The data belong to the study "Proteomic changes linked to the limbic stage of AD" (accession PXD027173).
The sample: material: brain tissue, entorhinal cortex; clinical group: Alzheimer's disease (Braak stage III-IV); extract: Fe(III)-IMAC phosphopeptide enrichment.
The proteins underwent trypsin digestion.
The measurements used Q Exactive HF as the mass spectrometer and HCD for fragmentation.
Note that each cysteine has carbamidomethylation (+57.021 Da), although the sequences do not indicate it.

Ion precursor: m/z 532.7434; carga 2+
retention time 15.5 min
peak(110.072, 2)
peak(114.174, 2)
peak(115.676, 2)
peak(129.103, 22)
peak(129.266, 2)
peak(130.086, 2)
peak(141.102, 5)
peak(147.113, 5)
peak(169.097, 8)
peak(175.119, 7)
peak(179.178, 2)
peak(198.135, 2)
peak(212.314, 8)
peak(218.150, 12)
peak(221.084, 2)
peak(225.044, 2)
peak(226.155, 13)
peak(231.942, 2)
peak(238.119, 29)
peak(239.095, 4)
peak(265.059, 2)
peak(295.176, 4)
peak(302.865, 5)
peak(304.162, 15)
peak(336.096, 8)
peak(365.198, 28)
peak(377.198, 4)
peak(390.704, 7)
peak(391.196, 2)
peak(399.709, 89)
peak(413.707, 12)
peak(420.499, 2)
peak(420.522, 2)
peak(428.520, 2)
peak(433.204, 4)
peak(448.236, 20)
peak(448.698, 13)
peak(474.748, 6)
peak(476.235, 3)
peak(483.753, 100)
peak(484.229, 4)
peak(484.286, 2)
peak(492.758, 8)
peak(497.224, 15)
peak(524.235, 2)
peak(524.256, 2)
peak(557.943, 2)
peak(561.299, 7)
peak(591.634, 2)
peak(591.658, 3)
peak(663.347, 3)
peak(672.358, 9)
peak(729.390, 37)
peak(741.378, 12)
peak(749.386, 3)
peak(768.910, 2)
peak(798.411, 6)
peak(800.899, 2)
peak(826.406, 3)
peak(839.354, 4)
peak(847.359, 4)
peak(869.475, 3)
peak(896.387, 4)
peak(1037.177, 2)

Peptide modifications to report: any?
Yes, it bears phosphorylation on S3.

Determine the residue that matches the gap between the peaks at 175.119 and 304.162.
The spacing comes out at 129.043. That corresponds to glutamate (E), residue mass 129.043.

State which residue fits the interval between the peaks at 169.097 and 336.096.
The match is serine (S) with phosphorylation: gap 166.999, residue mass 166.998.

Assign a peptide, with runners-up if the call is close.
  APS[Phospho]PAKEER, probability 0.99

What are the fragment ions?
483.753 (p-98^2+); 399.709 (y7-98^2+); 729.390 (y6); 238.119 (b3-98); 365.198 (y6^2+); 448.236 (y8-98^2+); 497.224 (y8^2+); 304.162 (y2); 448.698 (y7^2+); 336.096 (b3); 169.097 (b2); 175.119 (y1); 561.299 (y4); 798.411 (y7-98); 141.102 (a2); 433.204 (y3); 896.387 (y7); 663.347 (b7-98); 524.235 (p-17^2+); 265.059 (int PS[Phospho])

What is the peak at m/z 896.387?
Ion y7 is the peak at m/z 896.387: the last 7 residues (SPAKEER), charge 1+.

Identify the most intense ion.
The ion at m/z 483.753 is p-98^2+, corresponding to the whole peptide after loss of phosphoric acid.

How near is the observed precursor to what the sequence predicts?
Theoretical m/z = 532.7422, thus error = +2.2 ppm.